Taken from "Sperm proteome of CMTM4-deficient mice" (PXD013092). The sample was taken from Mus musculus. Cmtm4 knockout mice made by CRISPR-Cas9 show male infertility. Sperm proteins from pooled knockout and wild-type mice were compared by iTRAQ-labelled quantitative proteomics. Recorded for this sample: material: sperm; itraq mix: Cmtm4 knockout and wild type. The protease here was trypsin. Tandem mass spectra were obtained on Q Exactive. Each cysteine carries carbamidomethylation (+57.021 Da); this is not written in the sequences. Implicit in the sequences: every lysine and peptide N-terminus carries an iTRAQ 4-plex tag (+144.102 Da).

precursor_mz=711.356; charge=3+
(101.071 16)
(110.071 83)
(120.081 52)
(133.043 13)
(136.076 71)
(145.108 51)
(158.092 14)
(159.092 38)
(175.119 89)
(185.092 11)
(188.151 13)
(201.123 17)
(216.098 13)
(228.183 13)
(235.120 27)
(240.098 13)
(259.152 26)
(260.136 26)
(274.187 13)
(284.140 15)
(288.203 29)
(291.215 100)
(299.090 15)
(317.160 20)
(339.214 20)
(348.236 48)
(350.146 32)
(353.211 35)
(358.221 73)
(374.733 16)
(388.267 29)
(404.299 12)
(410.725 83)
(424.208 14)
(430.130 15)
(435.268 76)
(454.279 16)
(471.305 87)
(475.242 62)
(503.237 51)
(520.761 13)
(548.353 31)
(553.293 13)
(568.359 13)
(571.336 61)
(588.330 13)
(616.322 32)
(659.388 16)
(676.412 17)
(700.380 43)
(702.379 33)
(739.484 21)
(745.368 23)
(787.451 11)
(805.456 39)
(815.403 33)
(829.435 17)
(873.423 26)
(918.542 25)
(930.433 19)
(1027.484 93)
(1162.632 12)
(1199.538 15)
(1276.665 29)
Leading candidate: NVIPHDIGDPDDEPWLR (0.99)
Modifications: only the fixed ones
Formula: C92[13C]3H142N25[15N]O30
Matched intensity: 47%
Bond coverage: 14 of 16
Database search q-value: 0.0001
Protein match: Non-lysosomal glucosylceramidase (Gba2, Q69ZF3)
Position in protein: 580-596
Matched peaks:
m/z 175.119: y1
m/z 288.203: y2
m/z 571.336: y4
m/z 700.380: y5
m/z 815.403: y6
m/z 930.433: y7
m/z 1027.484: y8
m/z 1199.538: y10
m/z 259.152: b1
m/z 358.221: b2
m/z 471.305: b3
m/z 568.359: b4
m/z 353.211: b5^2
m/z 410.725: b6^2
m/z 553.293: b9^2
m/z 158.092: y1-NH3
m/z 454.279: b3-NH3
m/z 235.120: PH internal
m/z 284.140: PW internal
m/z 350.146: PHD internal
m/z 110.071: H immonium
m/z 159.092: W immonium
m/z 145.108: whole tag